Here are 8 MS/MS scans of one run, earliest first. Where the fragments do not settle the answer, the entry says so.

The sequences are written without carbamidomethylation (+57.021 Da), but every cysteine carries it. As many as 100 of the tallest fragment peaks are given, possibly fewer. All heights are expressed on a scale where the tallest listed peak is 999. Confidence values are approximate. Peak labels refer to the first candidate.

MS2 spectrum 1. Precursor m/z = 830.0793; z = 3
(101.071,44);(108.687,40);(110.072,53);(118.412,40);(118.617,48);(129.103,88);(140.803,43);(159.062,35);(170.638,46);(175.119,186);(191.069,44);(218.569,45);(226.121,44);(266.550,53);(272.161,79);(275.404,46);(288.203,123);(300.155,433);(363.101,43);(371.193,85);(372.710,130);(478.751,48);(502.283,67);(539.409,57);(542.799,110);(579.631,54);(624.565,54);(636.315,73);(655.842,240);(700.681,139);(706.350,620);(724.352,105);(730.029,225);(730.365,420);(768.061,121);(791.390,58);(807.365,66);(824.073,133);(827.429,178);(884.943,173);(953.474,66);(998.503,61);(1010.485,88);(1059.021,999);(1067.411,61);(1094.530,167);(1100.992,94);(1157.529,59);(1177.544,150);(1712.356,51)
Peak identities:
* 175.12 = y1
* 502.28 = y4
* 372.71 = y6^2
* 478.75 = y8^2
* 542.80 = y9^2
* 655.84 = y11^2
* 827.43 = y14^2
* 884.94 = y15^2
* 953.47 = y16^2
* 1010.49 = y17^2
* 1059.02 = y18^2
* 1094.53 = y19^2
* 730.03 = y19^3
* 300.16 = b3
* 371.19 = b4
* 1177.54 = b11
* 272.16 = a3
* 824.07 = precursor-17^3
* 110.07 = Imm-H
* 730.37 = y19^3+i
Suggested sequence: DAIAPNHDTLEPEKPDLENGRR at M+1
Estimated confidence: 0.99
Calculated monoisotopic mass: 2486.2150 Da | Explained intensity: 62% | From protein: non-specific serine/threonine protein kinase (AXG93_723s1140, A0A176VD17)

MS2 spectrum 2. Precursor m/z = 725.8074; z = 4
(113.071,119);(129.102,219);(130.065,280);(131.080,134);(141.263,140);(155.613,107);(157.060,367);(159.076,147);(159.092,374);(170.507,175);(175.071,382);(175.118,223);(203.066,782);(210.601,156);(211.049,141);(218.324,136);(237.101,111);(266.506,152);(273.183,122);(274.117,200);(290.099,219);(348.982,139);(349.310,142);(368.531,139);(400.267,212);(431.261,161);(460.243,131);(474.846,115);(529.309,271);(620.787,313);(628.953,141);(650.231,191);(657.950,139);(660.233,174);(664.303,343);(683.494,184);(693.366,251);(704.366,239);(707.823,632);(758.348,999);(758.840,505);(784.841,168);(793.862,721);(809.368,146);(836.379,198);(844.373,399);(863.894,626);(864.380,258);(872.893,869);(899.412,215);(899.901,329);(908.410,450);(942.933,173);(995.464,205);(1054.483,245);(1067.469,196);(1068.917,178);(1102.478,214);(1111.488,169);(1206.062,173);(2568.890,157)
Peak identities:
* 400.27 = y3
* 529.31 = y4
* 1054.48 = y9
* 620.79 = y10^2
* 664.30 = y11^2
* 707.82 = y12^2
* 758.35 = y13^2
* 793.86 = y14^2
* 844.37 = y15^2
* 872.89 = y16^2
* 908.41 = y17^2
* 995.46 = y19^2
* 1067.47 = y21^2
* 203.07 = b2
* 290.10 = b3
* 129.10 = y1-18
* 863.89 = y16-18^2
* 864.38 = y16-17^2
* 899.41 = y17-18^2
* 899.90 = y17-17^2
* 942.93 = y18-18^2
* 1102.48 = y22-17^2
* 660.23 = b6-18
* 175.07 = a2
* 131.08 = int(SA-28)
* 159.08 = int(SA)
* 274.12 = int(SW)
* 159.09 = Imm-W
Suggested sequence: SDSDSWSGSSSAGTATSSWGSHEDERPK at M+2
Estimated confidence: 0.99
Calculated monoisotopic mass: 2897.1972 Da | Explained intensity: 64%

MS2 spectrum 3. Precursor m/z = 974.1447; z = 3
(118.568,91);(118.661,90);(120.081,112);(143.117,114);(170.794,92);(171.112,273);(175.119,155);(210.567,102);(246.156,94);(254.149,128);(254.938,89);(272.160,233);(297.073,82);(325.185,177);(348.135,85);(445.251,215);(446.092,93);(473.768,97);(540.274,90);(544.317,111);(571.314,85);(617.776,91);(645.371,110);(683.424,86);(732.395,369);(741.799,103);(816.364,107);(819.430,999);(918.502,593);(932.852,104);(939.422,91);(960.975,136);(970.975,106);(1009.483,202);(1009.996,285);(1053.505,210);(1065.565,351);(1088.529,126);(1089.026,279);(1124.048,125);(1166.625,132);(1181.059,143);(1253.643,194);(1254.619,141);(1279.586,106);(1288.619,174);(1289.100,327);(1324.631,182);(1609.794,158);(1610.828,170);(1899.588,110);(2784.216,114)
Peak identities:
* 175.12 = y1
* 246.16 = y2
* 445.25 = y4
* 544.32 = y5
* 645.37 = y6
* 732.40 = y7
* 819.43 = y8
* 918.50 = y9
* 1065.57 = y10
* 1166.63 = y11
* 1253.64 = y12
* 1609.79 = y16
* 960.98 = y19^2
* 1009.48 = y20^2
* 1088.53 = y22^2
* 1124.05 = y23^2
* 1181.06 = y24^2
* 1288.62 = y26^2
* 171.11 = b2
* 272.16 = b3
* 254.15 = b3-18
* 325.19 = b4-18
* 540.27 = b6-18
* 143.12 = a2
* 120.08 = Imm-F
* 1089.03 = y22^2+i
Suggested sequence: VATASQNAASPHSSPSTASTFVSSTVAQAR at M+2
Estimated confidence: 0.60
Competing matches: VATASQN[Deamidated]AASPHSSPSTASTFVSSTVAQAR at M+1 (confidence 0.30); VATASQ[Deamidated]NAASPHSSPSTASTFVSSTVAQAR at M+1 (confidence 0.05)
The 1 Da shift has two readings: isotope or deamidation.

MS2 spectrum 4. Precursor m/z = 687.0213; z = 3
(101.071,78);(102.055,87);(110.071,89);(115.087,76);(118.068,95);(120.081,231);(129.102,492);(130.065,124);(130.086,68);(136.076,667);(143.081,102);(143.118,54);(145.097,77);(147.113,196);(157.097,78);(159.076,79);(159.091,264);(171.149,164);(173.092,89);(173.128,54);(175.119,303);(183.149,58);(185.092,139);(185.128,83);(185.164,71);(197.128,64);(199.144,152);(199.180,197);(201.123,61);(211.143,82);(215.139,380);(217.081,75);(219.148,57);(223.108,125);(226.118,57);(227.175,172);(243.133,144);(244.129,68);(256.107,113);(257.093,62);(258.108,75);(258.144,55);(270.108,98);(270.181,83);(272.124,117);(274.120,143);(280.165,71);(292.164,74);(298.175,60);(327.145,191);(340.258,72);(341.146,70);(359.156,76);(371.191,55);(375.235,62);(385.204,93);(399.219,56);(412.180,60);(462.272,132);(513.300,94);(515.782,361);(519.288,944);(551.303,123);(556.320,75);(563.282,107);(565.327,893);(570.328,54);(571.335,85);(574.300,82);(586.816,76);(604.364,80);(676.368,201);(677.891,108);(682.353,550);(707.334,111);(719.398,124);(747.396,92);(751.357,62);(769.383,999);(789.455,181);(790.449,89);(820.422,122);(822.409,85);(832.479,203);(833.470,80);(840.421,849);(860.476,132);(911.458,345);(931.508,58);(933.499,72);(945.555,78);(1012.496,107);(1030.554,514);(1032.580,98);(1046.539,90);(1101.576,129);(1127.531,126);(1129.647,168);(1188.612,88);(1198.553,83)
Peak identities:
* 175.12 = y1
* 375.24 = y3
* 462.27 = y4
* 519.29 = y5
* 682.35 = y6
* 769.38 = y7
* 840.42 = y8
* 911.46 = y9
* 1012.50 = y10
* 1127.53 = y11
* 1198.55 = y12
* 292.16 = b2
* 563.28 = b5
* 676.37 = b6
* 789.46 = b7
* 860.48 = b8
* 931.51 = b9
* 1046.54 = b10
* 574.30 = b11^2
* 822.41 = y8-18
* 226.12 = int(TAA-18)
* 244.13 = int(TAA)
* 258.11 = int(AAD)
* 270.18 = int(GVL)
* 272.12 = int(DGV)
* 359.16 = int(AADT)
* 371.19 = int(IAAD)
* 136.08 = Imm-Y
Suggested sequence: YKDGVLIAADTAASYGSTVR at M+1
Estimated confidence: 0.99
Calculated monoisotopic mass: 2057.0429 Da | Explained intensity: 41%

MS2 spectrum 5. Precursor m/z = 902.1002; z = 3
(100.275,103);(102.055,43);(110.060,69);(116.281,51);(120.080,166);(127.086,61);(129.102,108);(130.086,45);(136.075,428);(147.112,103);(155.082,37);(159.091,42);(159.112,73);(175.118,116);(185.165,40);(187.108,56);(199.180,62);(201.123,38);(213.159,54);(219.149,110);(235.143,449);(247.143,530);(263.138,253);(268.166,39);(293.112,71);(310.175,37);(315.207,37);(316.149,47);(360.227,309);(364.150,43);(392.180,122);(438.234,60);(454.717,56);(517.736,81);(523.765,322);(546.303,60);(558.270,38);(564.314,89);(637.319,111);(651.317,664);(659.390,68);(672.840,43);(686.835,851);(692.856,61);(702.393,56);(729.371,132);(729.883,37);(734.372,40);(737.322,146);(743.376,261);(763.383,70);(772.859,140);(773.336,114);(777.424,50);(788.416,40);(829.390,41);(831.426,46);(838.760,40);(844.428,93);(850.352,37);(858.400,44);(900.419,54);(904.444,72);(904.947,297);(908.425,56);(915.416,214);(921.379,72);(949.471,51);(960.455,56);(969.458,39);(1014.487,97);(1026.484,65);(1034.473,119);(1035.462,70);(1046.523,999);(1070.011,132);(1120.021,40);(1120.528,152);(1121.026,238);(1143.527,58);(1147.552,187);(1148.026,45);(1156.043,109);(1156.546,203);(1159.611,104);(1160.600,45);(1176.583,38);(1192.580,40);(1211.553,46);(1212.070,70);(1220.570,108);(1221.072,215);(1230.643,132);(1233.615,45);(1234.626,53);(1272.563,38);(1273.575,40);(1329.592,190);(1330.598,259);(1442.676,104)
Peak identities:
* 175.12 = y1
* 546.30 = y5
* 659.39 = y6
* 831.43 = y8
* 1176.58 = y11
* 1233.62 = y12
* 734.37 = y14^2
* 904.44 = y17^2
* 1026.48 = y19^2
* 1070.01 = y20^2
* 1120.53 = y21^2
* 1156.04 = y22^2
* 1220.57 = y23^2
* 263.14 = b2
* 392.18 = b3
* 960.46 = y18-17^2
* 1147.55 = y22-17^2
* 1211.55 = y23-18^2
* 1212.07 = y23-17^2
* 235.14 = a2
* 364.15 = int(YEA)
* 102.06 = Imm-E
* 136.08 = Imm-Y
* 159.09 = Imm-W
* 904.95 = y17^2+i
* 1121.03 = y21^2+i
* 1156.55 = y22^2+i
* 1221.07 = y23^2+i
* 1234.63 = y12+i
Suggested sequence: VYEATSN[Deamidated]EPWGPHGTLMGDIAQATR at M+2
Estimated confidence: 0.75
Competing matches: something else (confidence 0.25)

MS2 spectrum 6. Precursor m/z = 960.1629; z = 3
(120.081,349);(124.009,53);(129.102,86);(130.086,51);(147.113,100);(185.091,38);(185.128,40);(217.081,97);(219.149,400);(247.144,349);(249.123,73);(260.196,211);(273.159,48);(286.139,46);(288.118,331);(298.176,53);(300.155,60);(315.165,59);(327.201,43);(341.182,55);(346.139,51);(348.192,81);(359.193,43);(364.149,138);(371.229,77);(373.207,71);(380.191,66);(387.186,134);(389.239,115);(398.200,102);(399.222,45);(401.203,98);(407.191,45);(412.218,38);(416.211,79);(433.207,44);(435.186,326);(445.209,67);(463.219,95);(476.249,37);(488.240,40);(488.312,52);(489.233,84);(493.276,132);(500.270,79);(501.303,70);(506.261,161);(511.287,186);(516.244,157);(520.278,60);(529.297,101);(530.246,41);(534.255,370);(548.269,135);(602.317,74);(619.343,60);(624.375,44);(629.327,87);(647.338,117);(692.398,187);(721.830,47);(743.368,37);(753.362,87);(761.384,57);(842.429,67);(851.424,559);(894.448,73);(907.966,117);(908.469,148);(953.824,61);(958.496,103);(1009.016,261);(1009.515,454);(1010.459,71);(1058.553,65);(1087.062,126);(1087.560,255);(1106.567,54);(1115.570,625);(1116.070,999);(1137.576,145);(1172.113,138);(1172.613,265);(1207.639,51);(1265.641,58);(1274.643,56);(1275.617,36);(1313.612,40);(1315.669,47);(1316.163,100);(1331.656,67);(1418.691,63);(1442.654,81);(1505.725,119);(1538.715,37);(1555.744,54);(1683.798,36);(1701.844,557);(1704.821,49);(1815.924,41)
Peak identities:
* 147.11 = y1
* 260.20 = y2
* 389.24 = y3
* 488.31 = y4
* 692.40 = y6
* 894.45 = y8
* 1137.58 = y11
* 1274.64 = y12
* 1331.66 = y13
* 1418.69 = y14
* 1505.73 = y15
* 753.36 = y15^2
* 1701.84 = y17
* 851.42 = y17^2
* 907.97 = y18^2
* 958.50 = y19^2
* 1009.02 = y20^2
* 1058.55 = y21^2
* 1087.06 = y22^2
* 1115.57 = y23^2
* 1172.11 = y24^2
* 1207.64 = y25^2
* 1315.67 = y27^2
* 247.14 = b2
* 348.19 = b3
* 463.22 = b4
* 534.26 = b5
* 647.34 = b6
* 761.38 = b8
* 129.10 = y1-18
* 130.09 = y1-17
* 371.23 = y3-18
* 1106.57 = y23-18^2
* 445.21 = b4-18
* 516.24 = b5-18
* 629.33 = b6-18
* 743.37 = b8-18
* 219.15 = a2
* 506.26 = a5
* 619.34 = a6
* 953.82 = precursor-17^3
* 185.13 = int(AI)
* 217.08 = int(TD)
* 249.12 = int(FT)
* 288.12 = int(TDA)
* 300.16 = int(DAI)
* 315.17 = int(GGVT)
* 327.20 = int(IGGV)
* 346.14 = int(FTD-18)
* 359.19 = int(GVTT)
* 364.15 = int(FTD)
* 401.20 = int(TDAI)
* 433.21 = int(GFVE)
* 435.19 = int(FTDA)
* 120.08 = Imm-F
* 908.47 = y18^2+i
* 1009.52 = y20^2+i
* 1087.56 = y22^2+i
* 1116.07 = y23^2+i
* 1172.61 = y24^2+i
* 1316.16 = y27^2+i
Suggested sequence: VFTDAIGGVTTLPVSSGHGSVSDGFVEIK at M+2
Estimated confidence: 0.99
Calculated monoisotopic mass: 2875.4604 Da | Explained intensity: 80%

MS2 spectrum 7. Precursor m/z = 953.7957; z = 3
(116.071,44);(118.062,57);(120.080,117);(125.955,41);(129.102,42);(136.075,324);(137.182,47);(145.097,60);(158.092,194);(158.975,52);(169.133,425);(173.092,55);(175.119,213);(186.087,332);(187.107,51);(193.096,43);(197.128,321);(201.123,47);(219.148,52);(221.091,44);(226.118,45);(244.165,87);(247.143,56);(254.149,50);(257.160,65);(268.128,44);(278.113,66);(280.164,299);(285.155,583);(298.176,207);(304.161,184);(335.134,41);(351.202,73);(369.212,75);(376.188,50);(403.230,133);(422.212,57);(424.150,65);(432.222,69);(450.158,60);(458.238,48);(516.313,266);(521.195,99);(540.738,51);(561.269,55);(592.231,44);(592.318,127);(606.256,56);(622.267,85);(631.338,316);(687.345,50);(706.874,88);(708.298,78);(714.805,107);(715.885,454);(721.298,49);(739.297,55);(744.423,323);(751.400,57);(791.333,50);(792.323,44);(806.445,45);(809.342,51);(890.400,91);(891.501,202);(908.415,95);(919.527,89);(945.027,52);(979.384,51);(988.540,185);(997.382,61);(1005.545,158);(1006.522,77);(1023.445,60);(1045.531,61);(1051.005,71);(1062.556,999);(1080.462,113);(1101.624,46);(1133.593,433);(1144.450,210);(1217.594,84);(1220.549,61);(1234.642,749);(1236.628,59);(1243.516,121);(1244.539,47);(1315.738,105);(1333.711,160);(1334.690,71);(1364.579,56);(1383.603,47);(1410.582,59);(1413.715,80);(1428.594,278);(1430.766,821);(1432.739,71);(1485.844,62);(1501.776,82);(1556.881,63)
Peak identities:
* 175.12 = y1
* 304.16 = y2
* 403.23 = y3
* 516.31 = y4
* 631.34 = y5
* 744.42 = y6
* 891.50 = y7
* 1005.55 = y8
* 1062.56 = y9
* 1133.59 = y10
* 1234.64 = y11
* 1333.71 = y12
* 1430.77 = y13
* 715.89 = y13^2
* 1501.78 = y14
* 751.40 = y14^2
* 186.09 = b2
* 285.16 = b3
* 432.22 = b4
* 561.27 = b5
* 708.30 = b6
* 809.34 = b7
* 908.42 = b8
* 1023.45 = b9
* 1080.46 = b10
* 1243.52 = b11
* 1428.59 = b13
* 1045.53 = y9-17
* 1413.72 = y13-17
* 706.87 = y13-18^2
* 268.13 = b3-17
* 791.33 = b7-18
* 792.32 = b7-17
* 890.40 = b8-18
* 1410.58 = b13-18
* 158.09 = a2
* 257.16 = a3
* 145.10 = int(TA-28)
* 169.13 = int(PV-28)
* 173.09 = int(TA)
* 193.10 = int(GY-28)
* 197.13 = int(PV)
* 201.12 = int(TV)
* 219.15 = int(VF-28)
* 221.09 = int(GY)
* 247.14 = int(VF)
* 278.11 = int(YN)
* 280.16 = int(PVT-18)
* 298.18 = int(PVT)
* 335.13 = int(GYN)
* 369.21 = int(APVT)
* 376.19 = int(VFE)
* 424.15 = int(FEM[Oxidation])
* 450.16 = int(DGYN)
* 120.08 = Imm-F
* 136.08 = Imm-Y
Suggested sequence: NAVFEM[Oxidation]TVDGYNAPVTAGNFIDLVER at M+1
Estimated confidence: 0.99
Calculated monoisotopic mass: 2857.3593 Da | Explained intensity: 78%

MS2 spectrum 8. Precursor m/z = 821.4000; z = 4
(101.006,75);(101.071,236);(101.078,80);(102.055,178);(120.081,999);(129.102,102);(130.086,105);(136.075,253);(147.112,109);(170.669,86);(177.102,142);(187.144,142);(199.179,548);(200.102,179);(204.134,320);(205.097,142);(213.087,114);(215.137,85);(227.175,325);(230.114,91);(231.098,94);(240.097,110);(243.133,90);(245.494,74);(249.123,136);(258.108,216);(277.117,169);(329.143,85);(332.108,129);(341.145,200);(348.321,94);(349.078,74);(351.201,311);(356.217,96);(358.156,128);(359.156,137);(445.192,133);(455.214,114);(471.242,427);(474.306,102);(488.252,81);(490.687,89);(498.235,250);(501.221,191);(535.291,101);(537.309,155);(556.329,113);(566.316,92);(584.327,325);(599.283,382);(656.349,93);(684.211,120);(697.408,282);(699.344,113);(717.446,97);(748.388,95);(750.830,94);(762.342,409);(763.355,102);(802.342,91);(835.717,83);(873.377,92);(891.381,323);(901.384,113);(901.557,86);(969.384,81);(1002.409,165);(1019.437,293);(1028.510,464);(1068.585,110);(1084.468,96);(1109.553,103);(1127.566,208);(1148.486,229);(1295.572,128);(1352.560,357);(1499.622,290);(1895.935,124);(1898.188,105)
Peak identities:
* 147.11 = y1
* 204.13 = y2
* 351.20 = y3
* 498.24 = y4
* 599.28 = y5
* 762.34 = y6
* 891.38 = y7
* 1019.44 = y8
* 1148.49 = y9
* 1352.56 = y11
* 227.18 = b2
* 356.22 = b3
* 471.24 = b4
* 584.33 = b5
* 697.41 = b6
* 1028.51 = b9
* 1127.57 = b10
* 129.10 = y1-18
* 130.09 = y1-17
* 873.38 = y7-18
* 1002.41 = y8-17
* 501.22 = y8-18^2
* 566.32 = b5-18
* 199.18 = a2
* 556.33 = a5
* 177.10 = int(FG-28)
* 187.14 = int(TL-28)
* 200.10 = int(AQ)
* 205.10 = int(FG)
* 213.09 = int(ET-18)
* 215.14 = int(TL)
* 230.11 = int(QE-28)
* 231.10 = int(ET)
* 240.10 = int(QE-18)
* 243.13 = int(IE)
* 249.12 = int(FE-28)
* 258.11 = int(QE)
* 277.12 = int(FE)
* 329.14 = int(AQE)
* 332.11 = int(SED)
* 341.15 = int(QET-18)
* 358.16 = int(IED)
* 359.16 = int(QET)
* 445.19 = int(LSED)
* 101.07 = Imm-Q
* 102.06 = Imm-E
* 120.08 = Imm-F
* 136.08 = Imm-Y
Suggested sequence: LIEDILSEDVLAQETLFGFEQEYTM[Oxidation]FGK at M+1
Estimated confidence: 0.95
Calculated monoisotopic mass: 3280.5737 Da | Explained intensity: 77%

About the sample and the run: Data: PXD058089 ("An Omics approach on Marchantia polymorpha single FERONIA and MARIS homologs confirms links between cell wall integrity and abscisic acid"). The biological source of the sample is Marchantia polymorpha. Thalli with rhizoids ground, urea/DTT extraction, chloroform-methanol precipitation, trypsin digest; pooled library SCX StageTip fractionation; EASY-nLC 1200 C18 nanoLC, Q Exactive Plus, data-dependent Top15 HCD. Sample details: run type: fraction series; material: thallus with rhizoids; pooled conditions: Tak-1, Tak-2, Mpfer-1, Mpmri-1; extract: strong cation exchange fractionation; fraction: SCX fraction 8. The enzyme used for digestion was trypsin. Acquisition details: instrument Q Exactive Plus, fragmentation HCD.